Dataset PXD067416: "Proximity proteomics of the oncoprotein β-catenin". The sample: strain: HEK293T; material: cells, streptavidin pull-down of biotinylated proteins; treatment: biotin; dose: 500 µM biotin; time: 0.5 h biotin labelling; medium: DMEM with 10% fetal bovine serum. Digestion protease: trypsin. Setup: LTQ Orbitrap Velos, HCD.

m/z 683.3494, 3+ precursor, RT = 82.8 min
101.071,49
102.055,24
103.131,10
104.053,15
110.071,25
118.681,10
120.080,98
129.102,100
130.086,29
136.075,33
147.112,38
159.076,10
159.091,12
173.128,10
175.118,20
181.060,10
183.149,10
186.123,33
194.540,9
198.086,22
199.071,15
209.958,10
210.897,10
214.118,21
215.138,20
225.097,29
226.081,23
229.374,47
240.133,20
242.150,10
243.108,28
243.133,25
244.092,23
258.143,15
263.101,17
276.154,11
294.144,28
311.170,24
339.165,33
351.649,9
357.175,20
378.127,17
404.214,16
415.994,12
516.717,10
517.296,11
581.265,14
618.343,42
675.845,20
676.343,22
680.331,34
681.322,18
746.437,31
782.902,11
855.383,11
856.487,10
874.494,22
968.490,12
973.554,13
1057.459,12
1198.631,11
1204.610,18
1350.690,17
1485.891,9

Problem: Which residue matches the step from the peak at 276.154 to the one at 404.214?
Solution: Between the peaks lies a gap of 128.060, matching glutamine (Q), for which the residue mass is 128.059.

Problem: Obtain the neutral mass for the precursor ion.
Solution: First m/z − 1.00728, then × 3: 2047.026 Da.

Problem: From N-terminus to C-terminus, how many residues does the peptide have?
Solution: 17 residues in total.

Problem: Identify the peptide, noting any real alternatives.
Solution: QNLENVFDDVQKTLQEK (confident)

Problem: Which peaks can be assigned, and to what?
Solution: 101.071 is a(1); 102.055 is imm E; 120.080 is imm F; 129.102 is y(1)-H2O; 130.086 is y(1)-NH3; 147.112 is y(1); 186.123 is NV-CO internal; 214.118 is NV internal; 215.138 is TL internal; 225.097 is b(2)-H2O; 226.081 is b(2)-NH3; 242.150 is LQ internal; 243.108 is b(2); 243.133 is LE internal; 244.092 is EN internal; 258.143 is y(2)-H2O; 263.101 is FD internal; 276.154 is y(2); 339.165 is b(3)-NH3; 357.175 is NLE internal; 378.127 is FDD internal; 404.214 is y(3); 517.296 is y(4); 581.265 is b(5)-H2O; 618.343 is y(5); 675.845 is y(11)^2+; 676.343 is y(11)^2+ isotope; 680.331 is b(6)-H2O; 681.322 is b(6)-NH3; 746.437 is y(6); 856.487 is y(7)-H2O; 874.494 is y(7); 1057.459 is b(9)-H2O; 1350.690 is y(11)

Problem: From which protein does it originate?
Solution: Golgin subfamily A member 4 (GOLGA4, Q13439), residues 1829 to 1845.

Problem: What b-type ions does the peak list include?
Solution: b2.